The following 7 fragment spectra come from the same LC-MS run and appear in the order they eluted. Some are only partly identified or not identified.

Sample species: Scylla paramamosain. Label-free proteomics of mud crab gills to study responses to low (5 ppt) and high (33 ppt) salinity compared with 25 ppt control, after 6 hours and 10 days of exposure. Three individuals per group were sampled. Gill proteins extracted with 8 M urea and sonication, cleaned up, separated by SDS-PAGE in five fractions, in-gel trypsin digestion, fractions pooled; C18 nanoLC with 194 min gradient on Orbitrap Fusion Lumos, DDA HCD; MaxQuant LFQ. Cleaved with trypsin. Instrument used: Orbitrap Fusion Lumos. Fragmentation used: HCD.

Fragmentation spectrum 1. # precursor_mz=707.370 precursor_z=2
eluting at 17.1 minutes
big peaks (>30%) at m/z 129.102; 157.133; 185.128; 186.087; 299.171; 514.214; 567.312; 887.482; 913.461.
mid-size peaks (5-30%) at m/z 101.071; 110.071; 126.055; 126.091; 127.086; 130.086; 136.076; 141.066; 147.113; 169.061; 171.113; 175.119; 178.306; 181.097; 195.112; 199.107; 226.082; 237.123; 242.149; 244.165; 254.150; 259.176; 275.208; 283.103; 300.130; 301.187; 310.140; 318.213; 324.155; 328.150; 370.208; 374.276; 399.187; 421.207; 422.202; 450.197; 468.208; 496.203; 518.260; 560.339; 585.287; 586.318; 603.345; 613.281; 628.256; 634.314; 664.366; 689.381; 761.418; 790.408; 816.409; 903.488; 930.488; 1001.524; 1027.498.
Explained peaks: nothing assigned
Top hit: unassigned

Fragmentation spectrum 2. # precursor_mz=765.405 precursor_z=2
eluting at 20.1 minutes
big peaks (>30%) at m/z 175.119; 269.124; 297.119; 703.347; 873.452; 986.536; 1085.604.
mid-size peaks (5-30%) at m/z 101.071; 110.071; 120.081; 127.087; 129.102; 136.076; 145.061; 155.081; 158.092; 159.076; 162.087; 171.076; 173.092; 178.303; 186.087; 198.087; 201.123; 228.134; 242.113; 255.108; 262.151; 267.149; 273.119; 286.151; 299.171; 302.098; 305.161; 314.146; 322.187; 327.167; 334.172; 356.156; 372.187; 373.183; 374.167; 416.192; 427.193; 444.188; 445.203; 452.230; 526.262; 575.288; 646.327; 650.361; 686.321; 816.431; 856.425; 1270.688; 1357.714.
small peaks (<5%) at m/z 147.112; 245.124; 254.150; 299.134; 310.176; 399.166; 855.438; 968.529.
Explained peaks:
y1	175.119
y2	262.151
y5	575.288
y6	646.327
y7	703.347
y8	816.431
y9	873.452
y10	986.536
y11	1085.604
y13	1270.688
y14	1357.714
b2	173.092
b5	445.203
y1-NH3	158.092
y2-NH3	245.124
y3-NH3	373.183
y7-NH3	686.321
y9-H2O	855.438
y9-NH3	856.425
y10-H2O	968.529
b2-H2O	155.081
b3-H2O	242.113
b4-H2O	299.134
b5-H2O	427.193
b6-H2O	526.262
internal SG	145.061
internal GQ	186.087
internal QV	228.134
internal SGQ-H2O	255.108
internal SGQ	273.119
internal GIGA	299.171
internal GQQ	314.146
internal SGQV	372.187
internal TSGQ	374.167
immonium Q	101.071
Top hit: ATSGQVIGIGAGQQSR
Match confidence: 0.99
Monoisotopic mass: 1528.7958 Da; Matched intensity: 65%; Species: Scylla paramamosain; Specificity: one end was not made by the enzyme

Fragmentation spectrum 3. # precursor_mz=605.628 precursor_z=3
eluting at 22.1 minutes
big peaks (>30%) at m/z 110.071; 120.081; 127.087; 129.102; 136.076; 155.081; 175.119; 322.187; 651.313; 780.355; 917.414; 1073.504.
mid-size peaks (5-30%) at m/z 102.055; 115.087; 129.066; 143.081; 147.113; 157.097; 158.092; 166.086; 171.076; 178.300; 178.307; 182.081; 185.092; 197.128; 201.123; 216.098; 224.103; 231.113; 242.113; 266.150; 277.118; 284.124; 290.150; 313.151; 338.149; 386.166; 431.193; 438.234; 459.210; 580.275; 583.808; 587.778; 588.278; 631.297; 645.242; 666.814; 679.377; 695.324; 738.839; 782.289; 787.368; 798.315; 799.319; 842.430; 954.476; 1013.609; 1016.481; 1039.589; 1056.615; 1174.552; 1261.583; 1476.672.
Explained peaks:
y1	175.119
y2	338.149
y4	580.275
y5	651.313
y6	780.355
y7	917.414
y7++	459.210
y8	1016.481
y9	1073.504
y10	1174.552
y10++	587.778
y11	1261.583
y11++	631.297
y12++	666.814
y13++	695.324
y14	1476.672
y14++	738.839
y15++	787.368
b2	143.081
y1-NH3	158.092
a2	115.087
internal GA	129.066
internal GV-CO	129.102
internal GV	157.097
internal PS	185.092
internal VP	197.128
internal SGA	216.098
internal PSG-H2O	224.103
internal PSG	242.113
internal PSGA	313.151
immonium E	102.055
immonium H	110.071
Top hit: AAVPSGASTGVHEALEM[+31.9898]R
Match confidence: 0.90
Monoisotopic mass: 1813.8629 Da; Matched intensity: 54%; Species: Scylla paramamosain

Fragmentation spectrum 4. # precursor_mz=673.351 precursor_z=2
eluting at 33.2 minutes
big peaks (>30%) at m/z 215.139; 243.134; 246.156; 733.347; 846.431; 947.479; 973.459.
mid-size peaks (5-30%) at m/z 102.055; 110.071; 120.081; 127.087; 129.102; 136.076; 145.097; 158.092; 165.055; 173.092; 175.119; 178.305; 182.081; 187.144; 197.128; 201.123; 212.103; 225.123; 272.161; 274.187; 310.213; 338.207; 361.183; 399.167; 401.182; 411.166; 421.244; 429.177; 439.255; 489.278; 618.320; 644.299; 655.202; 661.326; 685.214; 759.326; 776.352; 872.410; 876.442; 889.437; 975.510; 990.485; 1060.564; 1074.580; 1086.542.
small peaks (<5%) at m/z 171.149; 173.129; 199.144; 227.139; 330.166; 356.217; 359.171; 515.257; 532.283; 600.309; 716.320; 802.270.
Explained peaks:
y1	175.119
y2	246.156
y3	361.183
y4	532.283
y5	661.326
y6	776.352
y7	889.437
y8	990.485
b2	243.134
b3	356.217
y1-NH3	158.092
y4-NH3	515.257
y5-NH3	644.299
y6-NH3	759.326
y7-NH3	872.410
y8-NH3	973.459
y9-NH3	1086.542
b2-H2O	225.123
b3-H2O	338.207
b4-H2O	439.255
a1	102.055
a2	215.139
internal TLD	330.166
Top hit: ELLTLDEK[+43.0058]DAR
Match confidence: 0.80

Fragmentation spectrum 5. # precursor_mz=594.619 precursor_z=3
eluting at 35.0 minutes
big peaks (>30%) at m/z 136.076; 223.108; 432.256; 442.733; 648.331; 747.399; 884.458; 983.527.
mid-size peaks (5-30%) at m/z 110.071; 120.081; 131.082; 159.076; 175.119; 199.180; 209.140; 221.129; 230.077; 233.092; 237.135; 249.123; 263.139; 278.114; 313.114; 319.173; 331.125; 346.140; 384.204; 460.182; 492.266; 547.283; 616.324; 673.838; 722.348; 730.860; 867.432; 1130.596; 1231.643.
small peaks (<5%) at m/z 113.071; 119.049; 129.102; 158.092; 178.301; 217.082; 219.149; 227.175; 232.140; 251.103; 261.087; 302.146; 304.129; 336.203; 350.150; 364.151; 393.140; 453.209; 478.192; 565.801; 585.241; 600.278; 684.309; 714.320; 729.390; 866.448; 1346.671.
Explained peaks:
y1	175.119
y2	232.140
y3	319.173
y4	432.256
y5	547.283
y6	648.331
y7	747.399
y8	884.458
y8++	442.733
y9	983.527
y9++	492.266
y10	1130.596
y10++	565.801
y11	1231.643
y11++	616.324
y12	1346.671
y12++	673.838
y13++	730.860
b2	159.076
y1-NH3	158.092
y3-NH3	302.146
y7-H2O	729.390
y8-H2O	866.448
y8-NH3	867.432
y13-NH3++	722.348
b3-H2O	304.129
a2	131.082
internal VH-CO	209.140
internal DT	217.082
internal TF-CO	221.129
internal SY-CO	223.108
internal ND	230.077
internal SY-H2O	233.092
internal VH	237.135
internal TF	249.123
internal SY	251.103
internal YN	278.114
internal NDT-H2O	313.114
internal NDT	331.125
internal VHV	336.203
internal DTF-H2O	346.140
internal DTF	364.151
internal FVH	384.204
internal YND	393.140
internal HVTD	453.209
internal NDTF	478.192
immonium H	110.071
immonium F	120.081
immonium Y	136.076
Top hit: ASYNDTFVHVTDLSGR
Match confidence: 0.99
Monoisotopic mass: 1780.8380 Da; Matched intensity: 91%; Species: Scylla paramamosain; Specificity: one end was not made by the enzyme

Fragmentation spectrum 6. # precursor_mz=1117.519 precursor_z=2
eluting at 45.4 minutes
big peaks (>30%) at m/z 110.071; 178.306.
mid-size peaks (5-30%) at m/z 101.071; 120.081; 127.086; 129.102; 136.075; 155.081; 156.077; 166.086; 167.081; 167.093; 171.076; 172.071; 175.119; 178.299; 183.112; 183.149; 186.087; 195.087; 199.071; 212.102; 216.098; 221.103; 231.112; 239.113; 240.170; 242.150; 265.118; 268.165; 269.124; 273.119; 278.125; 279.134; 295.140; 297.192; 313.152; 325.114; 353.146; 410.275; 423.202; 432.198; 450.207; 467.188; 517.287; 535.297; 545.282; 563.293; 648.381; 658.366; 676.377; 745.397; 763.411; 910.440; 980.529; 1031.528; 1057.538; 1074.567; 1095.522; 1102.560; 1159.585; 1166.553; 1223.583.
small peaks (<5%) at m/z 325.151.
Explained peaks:
y1	166.086
y2	313.152
b2	239.113
b5	450.207
b6	563.293
b7	676.377
b8	763.411
b9	910.440
b11	1095.522
b12	1166.553
b13	1223.583
y3-H2O	423.202
b2-H2O	221.103
b3-H2O	278.125
b5-H2O	432.198
b6-H2O	545.282
b7-H2O	658.366
b8-H2O	745.397
b11-CH4SO	1031.528
b12-CH4SO	1102.560
b13-CH4SO	1159.585
a6	535.297
a7	648.381
internal GPG	212.102
internal PGI	268.165
internal GPN	269.124
internal TNG	273.119
immonium Q	101.071
immonium H	110.071
immonium F	120.081
Top hit: HTGPGILSM[+15.9949]ANAGPNTNGSQFF
Match confidence: 0.85
Other possibilities: HTGPGLLSM[+15.9949]ANAGPNTNGSQFF [0.15]
Monoisotopic mass: 2233.0222 Da; Matched intensity: 49%; Specificity: one end was not made by the enzyme

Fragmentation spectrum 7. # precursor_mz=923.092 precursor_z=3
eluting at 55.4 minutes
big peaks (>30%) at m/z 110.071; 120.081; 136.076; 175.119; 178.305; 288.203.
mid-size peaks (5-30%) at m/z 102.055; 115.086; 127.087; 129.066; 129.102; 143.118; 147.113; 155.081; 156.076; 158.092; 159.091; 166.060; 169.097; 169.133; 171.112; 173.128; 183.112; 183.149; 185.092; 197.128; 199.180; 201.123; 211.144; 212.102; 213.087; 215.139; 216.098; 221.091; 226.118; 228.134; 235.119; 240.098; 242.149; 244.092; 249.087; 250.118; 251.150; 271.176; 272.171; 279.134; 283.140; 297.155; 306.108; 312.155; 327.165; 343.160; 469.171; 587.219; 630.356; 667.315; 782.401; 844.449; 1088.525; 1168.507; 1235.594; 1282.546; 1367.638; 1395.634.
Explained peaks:
y1	175.119
y2	288.203
y6	630.356
y8	844.449
y10	1088.525
y11	1235.594
b2	249.087
b3	306.108
b4	469.171
b10	1168.507
b11	1282.546
b12	1395.634
y1-NH3	158.092
y2-NH3	271.176
a2	221.091
a12	1367.638
internal VA-CO	143.118
internal VA	171.112
internal PS	185.092
internal PD	213.087
internal NI	228.134
internal IH	251.150
internal DNI	343.160
internal PSRPDN	667.315
immonium E	102.055
immonium H	110.071
immonium F	120.081
immonium Y	136.076
Top hit: [+27.9949]-YGGYFPSRPDNIHFEDVDGVADIR
Match confidence: 0.85
Monoisotopic mass: 2766.2674 Da; Matched intensity: 57%; Species: Scylla paramamosain